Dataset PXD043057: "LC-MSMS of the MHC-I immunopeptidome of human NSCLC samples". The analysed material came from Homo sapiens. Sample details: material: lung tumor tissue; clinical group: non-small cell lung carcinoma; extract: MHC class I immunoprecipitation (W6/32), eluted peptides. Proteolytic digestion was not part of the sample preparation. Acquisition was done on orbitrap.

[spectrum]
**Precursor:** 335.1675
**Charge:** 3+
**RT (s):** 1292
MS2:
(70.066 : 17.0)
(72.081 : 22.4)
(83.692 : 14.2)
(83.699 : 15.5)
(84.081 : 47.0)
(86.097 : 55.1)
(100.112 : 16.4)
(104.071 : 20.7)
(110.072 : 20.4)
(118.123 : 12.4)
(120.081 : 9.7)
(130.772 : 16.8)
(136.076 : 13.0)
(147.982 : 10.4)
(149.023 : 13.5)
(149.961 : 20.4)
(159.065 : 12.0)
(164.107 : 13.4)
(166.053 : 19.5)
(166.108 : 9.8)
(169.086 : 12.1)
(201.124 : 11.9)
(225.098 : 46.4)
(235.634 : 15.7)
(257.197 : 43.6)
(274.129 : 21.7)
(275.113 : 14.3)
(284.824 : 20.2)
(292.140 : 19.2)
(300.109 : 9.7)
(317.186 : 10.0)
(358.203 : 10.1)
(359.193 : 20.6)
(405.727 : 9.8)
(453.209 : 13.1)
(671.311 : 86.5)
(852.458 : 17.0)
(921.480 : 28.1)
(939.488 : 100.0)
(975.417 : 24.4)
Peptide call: SHLDKASVM(+15.99) (prob. 90%)
PTMs: oxidation on M9
Chemical formula: C41H70N12O15S
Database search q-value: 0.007
Protein match: Hypoxia-inducible factor 1-alpha (HIF1A, Q16665)
Protein's organism: Homo sapiens
Neutral mass: 1002.481 Da
Residues whose order the peaks leave open: S1-H2, L3-D4, K5-V8
Peak assignments: 166.053 -> y1; 225.098 -> b2; 453.209 -> b4; 201.124 -> y2-CH4SO; 359.193 -> y4-CH4SO; 852.458 -> y8-CH4SO; 72.081 -> imm V; 84.081 -> imm K-NH3; 86.097 -> imm L/I; 110.072 -> imm H